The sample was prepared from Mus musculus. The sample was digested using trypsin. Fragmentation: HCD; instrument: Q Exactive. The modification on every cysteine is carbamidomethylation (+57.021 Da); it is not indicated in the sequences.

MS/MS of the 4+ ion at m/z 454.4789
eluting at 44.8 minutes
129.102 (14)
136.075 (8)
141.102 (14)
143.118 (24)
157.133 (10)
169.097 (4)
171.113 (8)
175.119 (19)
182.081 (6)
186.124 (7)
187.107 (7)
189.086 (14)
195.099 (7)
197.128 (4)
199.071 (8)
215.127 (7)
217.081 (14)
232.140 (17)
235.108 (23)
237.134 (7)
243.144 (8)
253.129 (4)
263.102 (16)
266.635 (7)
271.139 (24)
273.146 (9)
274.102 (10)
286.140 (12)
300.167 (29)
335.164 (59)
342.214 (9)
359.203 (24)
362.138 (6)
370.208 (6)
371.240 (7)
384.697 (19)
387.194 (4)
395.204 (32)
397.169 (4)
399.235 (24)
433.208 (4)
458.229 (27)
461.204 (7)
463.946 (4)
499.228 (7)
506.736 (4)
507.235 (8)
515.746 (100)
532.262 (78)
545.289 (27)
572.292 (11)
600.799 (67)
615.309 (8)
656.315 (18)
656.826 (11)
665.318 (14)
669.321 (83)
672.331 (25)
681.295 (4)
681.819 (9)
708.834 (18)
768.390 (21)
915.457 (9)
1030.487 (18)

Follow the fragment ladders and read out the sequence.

The neutral mass calculated from the precursor m/z 454.4789 and charge 4+ is 1813.886 Da.

We read the y series from the C-terminus, starting from water plus a proton (19.018):
y1 175.119: +156.101 = R
y2 232.140: +57.021 = G
y3 395.204: +163.064 = Y
y4 532.262: +137.058 = H
y5 669.321: +137.059 = H
y6 768.390: +99.069 = V
y7 915.457: +147.067 = F
y8 1030.487: +115.030 = D
Subtracting the last y ion from MH+: 784.41 = an unassigned stretch

b-ion ladder, read starting at the N-terminus, from a single proton (1.007):
b2 300.167: +299.160 = a gap that fits L/I + W (order open)
b3 399.235: +99.068 = V
b5 615.309: +216.074 = a gap that fits D + T, or E + S (order open)
b6 672.331: +57.022 = G

From b 672.331, y 1030.487 and the neutral mass: 113.08 = L/I

From these steps alone: [299.160]V[216.074]GLDFVHHYGR. Mass does not tell L from I, so L stands for either.

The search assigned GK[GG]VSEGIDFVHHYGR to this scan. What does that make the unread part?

299.160: GK[GG], 299.159 by calculation
216.074: SE, 216.075 by calculation
The whole peptide comes to 1813.886 Da, against 1813.886 measured.

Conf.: 99%
Fragment annotation:
mz,ion
136.08,imm(Y)
143.12,internal GI-CO
169.10,internal VS-H2O
171.11,internal GI
175.12,y1
187.11,internal VS
189.09,internal SE-CO
199.07,internal SE-H2O
217.08,internal SE
232.14,y2
235.11,internal DF-CO
237.13,internal VH
263.10,internal DF
266.64,y4²⁺
274.10,internal SEG
286.14,internal GID
300.17,b2
335.16,y5²⁺
342.21,internal K[GG]V
371.24,a3
384.70,y6²⁺
395.20,y3
399.24,b3
433.21,internal GIDF
458.23,y7²⁺
499.23,internal DFVH
506.74,y8-H2O²⁺
507.24,y8-NH3²⁺
515.75,y8²⁺
532.26,y4
572.29,y9²⁺
600.80,y10²⁺
615.31,b5
656.32,y11-H2O²⁺
665.32,y11²⁺
669.32,y5
672.33,b6
708.83,y12²⁺
768.39,y6
915.46,y7
1030.49,y8